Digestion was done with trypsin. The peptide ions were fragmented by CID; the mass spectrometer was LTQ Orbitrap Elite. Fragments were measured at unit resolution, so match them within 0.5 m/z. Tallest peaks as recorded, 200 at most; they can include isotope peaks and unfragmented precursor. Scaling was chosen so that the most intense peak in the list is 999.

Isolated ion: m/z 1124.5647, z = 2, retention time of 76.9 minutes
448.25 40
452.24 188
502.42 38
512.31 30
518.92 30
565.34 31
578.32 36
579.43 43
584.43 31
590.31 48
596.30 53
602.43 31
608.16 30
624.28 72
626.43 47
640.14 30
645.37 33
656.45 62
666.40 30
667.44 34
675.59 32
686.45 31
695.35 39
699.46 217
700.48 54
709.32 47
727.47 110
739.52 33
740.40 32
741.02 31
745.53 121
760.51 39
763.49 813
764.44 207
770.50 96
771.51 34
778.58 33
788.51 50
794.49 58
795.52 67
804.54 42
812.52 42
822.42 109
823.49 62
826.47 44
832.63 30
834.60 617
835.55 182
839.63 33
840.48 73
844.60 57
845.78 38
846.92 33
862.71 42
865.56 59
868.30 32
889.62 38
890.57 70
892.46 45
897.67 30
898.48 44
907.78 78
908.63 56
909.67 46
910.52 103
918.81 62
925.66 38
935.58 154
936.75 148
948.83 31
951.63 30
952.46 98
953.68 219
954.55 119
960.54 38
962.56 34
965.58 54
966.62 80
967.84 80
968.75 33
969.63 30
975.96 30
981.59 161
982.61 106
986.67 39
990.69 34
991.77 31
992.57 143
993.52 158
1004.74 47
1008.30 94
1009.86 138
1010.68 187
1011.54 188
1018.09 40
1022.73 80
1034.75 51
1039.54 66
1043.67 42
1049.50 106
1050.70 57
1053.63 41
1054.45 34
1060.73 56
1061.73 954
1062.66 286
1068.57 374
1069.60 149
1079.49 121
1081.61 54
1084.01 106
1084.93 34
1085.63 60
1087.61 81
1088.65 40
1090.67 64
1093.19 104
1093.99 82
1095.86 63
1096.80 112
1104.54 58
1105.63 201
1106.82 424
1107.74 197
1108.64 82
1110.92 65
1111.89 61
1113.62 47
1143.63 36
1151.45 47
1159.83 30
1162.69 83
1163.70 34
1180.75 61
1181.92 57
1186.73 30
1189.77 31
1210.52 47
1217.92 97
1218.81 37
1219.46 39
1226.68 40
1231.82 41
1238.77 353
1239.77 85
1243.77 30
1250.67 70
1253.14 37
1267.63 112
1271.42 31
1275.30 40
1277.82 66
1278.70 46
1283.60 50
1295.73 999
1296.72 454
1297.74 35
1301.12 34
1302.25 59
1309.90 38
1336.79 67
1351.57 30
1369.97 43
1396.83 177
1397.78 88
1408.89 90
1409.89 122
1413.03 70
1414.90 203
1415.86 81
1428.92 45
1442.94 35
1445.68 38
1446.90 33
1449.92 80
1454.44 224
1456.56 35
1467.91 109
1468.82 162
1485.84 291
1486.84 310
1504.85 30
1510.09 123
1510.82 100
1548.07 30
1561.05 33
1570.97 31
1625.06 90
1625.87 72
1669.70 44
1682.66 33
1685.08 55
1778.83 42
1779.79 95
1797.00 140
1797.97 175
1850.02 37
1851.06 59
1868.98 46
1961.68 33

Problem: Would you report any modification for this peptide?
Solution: Yes. Modification list: oxidation on M19.

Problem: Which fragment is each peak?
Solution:
- y13, 1295.73
- y7, 763.49
- y8, 834.60
- y13 M+1, 1296.72
- y10, 1068.57
- y12, 1238.77
- b14 M+1, 1486.84
- b14, 1485.84
- b8, 953.68
- y7 M+1, 764.44
- b13, 1414.90
- b10-18, 1105.63
- y4, 452.24
- b9, 1010.68
- y8 M+1, 835.55
- b13-18, 1396.83
- b17 M+1, 1797.97
- y9, 981.59
- b8-18, 935.58
- y10 M+1, 1069.60
- b9-18, 992.57
- b17, 1797.00
- y15, 1510.09
- y7-18, 745.53
- b8 M+1, 954.55
- b12, 1267.63
- b14-18, 1467.91
- b7-18, 822.42
- y16, 1625.06
- y14, 1408.89
- b13-18 M+1, 1397.78
- y12 M+1, 1239.77
- b11-18, 1162.69
- b13 M+1, 1415.86
- b7, 840.48
- y16 M+1, 1625.87
- b5, 624.28
- y13-18, 1277.82
- b7-18 M+1, 823.49
- b11, 1180.75
- b11 M+1, 1181.92
- a7, 812.52
- a8, 925.66
- b18-18, 1850.02
- b11-18 M+1, 1163.70
- b6, 739.52
- y5, 565.34
- y6, 666.40

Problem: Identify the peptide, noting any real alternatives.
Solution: ITDFFDTLGIGSFAPTIAM(+15.99)SK, probability 0.99

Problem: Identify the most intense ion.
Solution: Identity of m/z 1295.73: y13 - the last 13 residues (GIGSFAPTIAMSK), charge 1+.

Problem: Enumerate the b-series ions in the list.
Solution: b5, b6, b7, b8, b9, b11, b12, b13, b14 and b17.